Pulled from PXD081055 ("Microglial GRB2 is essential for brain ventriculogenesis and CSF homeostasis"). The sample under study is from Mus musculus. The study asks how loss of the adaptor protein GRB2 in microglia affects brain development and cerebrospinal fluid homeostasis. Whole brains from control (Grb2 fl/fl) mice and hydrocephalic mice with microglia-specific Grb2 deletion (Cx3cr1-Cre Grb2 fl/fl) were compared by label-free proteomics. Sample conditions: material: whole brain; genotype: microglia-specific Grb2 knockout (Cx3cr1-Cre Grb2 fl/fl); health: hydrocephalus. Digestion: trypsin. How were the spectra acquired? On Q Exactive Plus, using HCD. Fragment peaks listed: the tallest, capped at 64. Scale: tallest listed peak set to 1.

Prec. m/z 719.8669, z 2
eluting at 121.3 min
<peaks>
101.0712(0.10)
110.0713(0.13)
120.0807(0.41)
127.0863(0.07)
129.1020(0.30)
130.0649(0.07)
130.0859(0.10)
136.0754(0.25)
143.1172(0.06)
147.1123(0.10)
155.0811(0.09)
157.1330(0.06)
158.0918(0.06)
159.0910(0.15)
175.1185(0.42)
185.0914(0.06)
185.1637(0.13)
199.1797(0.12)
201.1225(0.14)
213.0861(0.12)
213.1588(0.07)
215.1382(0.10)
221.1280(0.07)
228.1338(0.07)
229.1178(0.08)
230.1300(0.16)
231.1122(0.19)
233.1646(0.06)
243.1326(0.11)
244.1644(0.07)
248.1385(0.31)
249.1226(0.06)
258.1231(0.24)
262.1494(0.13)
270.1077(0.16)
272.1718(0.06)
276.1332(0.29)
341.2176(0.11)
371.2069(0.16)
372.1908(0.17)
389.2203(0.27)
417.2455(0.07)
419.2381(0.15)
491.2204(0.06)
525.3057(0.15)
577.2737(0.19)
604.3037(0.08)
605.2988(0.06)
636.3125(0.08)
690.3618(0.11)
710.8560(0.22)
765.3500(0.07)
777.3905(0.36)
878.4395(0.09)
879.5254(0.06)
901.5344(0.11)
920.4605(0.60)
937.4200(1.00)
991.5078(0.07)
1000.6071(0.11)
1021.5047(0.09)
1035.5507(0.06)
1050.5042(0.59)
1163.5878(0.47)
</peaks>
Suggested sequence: QFLIC[+57.0215]SIC[+57.0215]LER - 90%
Error: +5.8 ppm | Explained intensity: 54% | Measured neutral mass: 1437.719 Da
Peak assignments: 101.0712 is a1, 120.0807 is immonium F, 158.0918 is y1-NH3, 175.1185 is y1, 201.1225 is internal SI, 215.1382 is internal LE-CO, 243.1326 is internal LE, 248.1385 is a2, 258.1231 is b2-H2O, 276.1332 is b2, 371.2069 is b3-H2O, 372.1908 is b3-NH3, 389.2203 is b3, 417.2455 is y3, 577.2737 is y4, 690.3618 is y5, 710.8560 is precursor-H2O^2, 777.3905 is y6, 937.4200 is y7, 1050.5042 is y8, 1163.5878 is y9
Looks chimeric with: GPDFTPAFADFPR (2+), giving 155.0811 is b2, 270.1077 is b3, 272.1718 is y2, 419.2381 is y3, 605.2988 is y5, 920.4605 is y8, 1021.5047 is y9